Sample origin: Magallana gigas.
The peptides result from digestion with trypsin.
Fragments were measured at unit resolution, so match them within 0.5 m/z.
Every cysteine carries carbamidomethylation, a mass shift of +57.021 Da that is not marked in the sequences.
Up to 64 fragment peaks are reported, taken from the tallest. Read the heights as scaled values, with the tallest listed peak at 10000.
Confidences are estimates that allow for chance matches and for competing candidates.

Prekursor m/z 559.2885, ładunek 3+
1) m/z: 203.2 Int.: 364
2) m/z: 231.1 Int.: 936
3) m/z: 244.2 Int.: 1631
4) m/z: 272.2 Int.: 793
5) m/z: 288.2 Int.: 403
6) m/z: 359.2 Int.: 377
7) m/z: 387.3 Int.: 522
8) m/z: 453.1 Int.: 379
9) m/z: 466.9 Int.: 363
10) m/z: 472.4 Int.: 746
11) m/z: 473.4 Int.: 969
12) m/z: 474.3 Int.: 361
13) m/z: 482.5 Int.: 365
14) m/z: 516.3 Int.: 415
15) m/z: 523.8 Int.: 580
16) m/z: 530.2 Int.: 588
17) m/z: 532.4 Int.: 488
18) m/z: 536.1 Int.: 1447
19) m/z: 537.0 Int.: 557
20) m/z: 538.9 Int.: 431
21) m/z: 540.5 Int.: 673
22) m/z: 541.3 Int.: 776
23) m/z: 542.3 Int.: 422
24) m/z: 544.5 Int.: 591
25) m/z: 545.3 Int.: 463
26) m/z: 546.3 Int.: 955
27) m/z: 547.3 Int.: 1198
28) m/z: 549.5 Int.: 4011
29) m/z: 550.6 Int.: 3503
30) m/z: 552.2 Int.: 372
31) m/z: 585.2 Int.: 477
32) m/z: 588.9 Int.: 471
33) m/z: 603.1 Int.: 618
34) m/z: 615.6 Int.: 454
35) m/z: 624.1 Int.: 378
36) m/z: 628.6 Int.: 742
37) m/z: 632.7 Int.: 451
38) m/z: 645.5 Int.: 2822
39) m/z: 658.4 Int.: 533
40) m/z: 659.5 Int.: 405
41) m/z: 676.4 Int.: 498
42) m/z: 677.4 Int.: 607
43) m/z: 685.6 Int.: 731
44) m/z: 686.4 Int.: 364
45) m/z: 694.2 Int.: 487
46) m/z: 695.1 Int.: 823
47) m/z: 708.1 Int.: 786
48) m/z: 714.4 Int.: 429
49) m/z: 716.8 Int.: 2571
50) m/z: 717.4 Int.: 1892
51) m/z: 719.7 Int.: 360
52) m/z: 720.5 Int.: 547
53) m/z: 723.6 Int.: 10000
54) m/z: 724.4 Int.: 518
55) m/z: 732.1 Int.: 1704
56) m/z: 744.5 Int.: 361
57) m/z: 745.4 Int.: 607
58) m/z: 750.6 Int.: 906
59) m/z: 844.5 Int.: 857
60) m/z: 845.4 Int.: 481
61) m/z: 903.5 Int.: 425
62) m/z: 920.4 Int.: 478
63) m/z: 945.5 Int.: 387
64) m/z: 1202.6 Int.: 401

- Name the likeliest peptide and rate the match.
  TEGVTSSKDWILDPK
How sure: 99%

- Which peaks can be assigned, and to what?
  203.2  a2
231.1  b2
244.2  y2
288.2  b3
359.2  y3
387.3  b4
472.4  y4
546.3  b10++
547.3  a6
645.5  y11++
695.1  y12++
716.8  b13++
723.6  y13++

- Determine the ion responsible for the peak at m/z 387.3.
  The peak at m/z 387.3 is assigned to b4, which represents the first 4 residues (TEGV), charge 1+.

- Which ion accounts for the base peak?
  m/z: 723.6 | Ion: y13++ | Description: the last 13 residues (GVTSSKDWILDPK), charge 2+